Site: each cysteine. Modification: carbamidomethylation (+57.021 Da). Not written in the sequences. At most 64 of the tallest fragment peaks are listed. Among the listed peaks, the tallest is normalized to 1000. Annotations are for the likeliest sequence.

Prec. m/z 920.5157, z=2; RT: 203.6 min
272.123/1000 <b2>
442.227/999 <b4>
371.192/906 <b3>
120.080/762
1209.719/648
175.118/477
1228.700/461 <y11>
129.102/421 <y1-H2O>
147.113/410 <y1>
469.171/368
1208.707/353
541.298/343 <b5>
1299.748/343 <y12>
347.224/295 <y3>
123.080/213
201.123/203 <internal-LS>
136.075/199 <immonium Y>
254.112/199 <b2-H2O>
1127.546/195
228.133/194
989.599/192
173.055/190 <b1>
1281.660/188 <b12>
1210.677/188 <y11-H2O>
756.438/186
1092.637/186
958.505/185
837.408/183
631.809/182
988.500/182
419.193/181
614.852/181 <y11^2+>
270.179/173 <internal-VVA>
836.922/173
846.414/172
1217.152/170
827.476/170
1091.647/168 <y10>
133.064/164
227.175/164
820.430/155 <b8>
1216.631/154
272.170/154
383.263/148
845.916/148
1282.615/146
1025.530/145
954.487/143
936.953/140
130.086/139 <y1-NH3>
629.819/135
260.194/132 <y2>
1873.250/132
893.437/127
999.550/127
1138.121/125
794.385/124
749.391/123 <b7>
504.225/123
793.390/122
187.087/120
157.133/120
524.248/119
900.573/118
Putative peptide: (carb)-EVVAVAHAVYQAVLSLK (near certain)
Mods: carbamylation on the N-terminus; Elemental formula: C84H138N22O24; Calculated monoisotopic mass: 1839.0254 Da; Share of listed intensity explained: 47%; Bond coverage: 12 of 16; Protein: Serine/threonine-protein kinase SMG1 (SMG1, Q96Q15); Position in protein: 540-556; Precursor neutral mass: 1839.017 Da; Order not fixed by the main ion series: V9-A12, V13-L14

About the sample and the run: Sample from Homo sapiens. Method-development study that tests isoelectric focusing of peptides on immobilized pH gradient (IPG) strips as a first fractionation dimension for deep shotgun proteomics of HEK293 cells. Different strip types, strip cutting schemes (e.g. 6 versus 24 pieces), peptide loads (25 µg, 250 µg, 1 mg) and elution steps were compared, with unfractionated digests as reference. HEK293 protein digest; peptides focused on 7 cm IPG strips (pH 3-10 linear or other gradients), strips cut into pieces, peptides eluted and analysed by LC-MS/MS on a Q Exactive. Recorded for this sample: run type: fraction series; strain: HEK293; material: cells; dose: 1 mg peptide; fraction: 03. The proteins had been digested by trypsin. Note that fragmentation was by HCD.